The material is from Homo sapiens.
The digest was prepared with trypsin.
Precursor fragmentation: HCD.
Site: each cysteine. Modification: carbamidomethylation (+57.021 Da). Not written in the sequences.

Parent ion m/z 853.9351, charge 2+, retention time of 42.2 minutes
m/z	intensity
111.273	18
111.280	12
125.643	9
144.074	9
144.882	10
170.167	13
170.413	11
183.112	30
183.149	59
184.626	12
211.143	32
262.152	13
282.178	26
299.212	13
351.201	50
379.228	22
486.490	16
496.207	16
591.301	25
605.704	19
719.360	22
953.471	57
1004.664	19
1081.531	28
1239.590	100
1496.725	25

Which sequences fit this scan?
PLASVSAQSFGALSESR, firm, 99%

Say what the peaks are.
| m/z | ion |
|---|---|
| 183.149 | a2 |
| 211.143 | b2 |
| 262.152 | y2 |
| 282.178 | b3 |
| 351.201 | b4-18 |
| 591.301 | y5 |
| 719.360 | y7 |
| 953.471 | y9 |
| 1081.531 | y10 |
| 1239.590 | y12 |
| 1496.725 | y15 |